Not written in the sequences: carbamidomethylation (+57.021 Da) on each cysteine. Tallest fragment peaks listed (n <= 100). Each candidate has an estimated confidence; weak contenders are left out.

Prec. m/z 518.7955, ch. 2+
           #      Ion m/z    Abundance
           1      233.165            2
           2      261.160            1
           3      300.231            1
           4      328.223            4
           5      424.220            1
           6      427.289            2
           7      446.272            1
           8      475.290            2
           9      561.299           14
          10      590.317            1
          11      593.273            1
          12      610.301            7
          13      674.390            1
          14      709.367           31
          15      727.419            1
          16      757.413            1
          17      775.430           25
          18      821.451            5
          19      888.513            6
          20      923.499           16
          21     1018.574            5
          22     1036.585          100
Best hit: IK(hib)VWNYK
Chance of being right: 90%
Mods: hydroxyisobutyrylation on K2 | Calculated monoisotopic mass: 1035.5753 Da | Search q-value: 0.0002 | From protein: Coatomer subunit alpha (Copa, Q8CIE6) | Protein positions: 75-81 | Species: Mus musculus | Measured neutral mass: 1035.576 Da | Stretches of unproven order: Y6-K7
Ion assignments: 424.220 y3, 610.301 y4, 709.367 y5, 923.499 y6, 328.223 b2, 427.289 b3, 727.419 b5, 593.273 y4-NH3, 300.231 a2, 1036.585 parent

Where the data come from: Origin (species): Mus musculus. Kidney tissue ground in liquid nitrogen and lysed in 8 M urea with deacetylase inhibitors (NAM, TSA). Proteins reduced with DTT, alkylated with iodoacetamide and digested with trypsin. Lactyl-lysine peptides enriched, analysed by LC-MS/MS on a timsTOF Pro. The protein sample was treated with trypsin for digestion. Instrument = timsTOF Pro. Charge deconvolution was applied to those fragments whose charge was readable.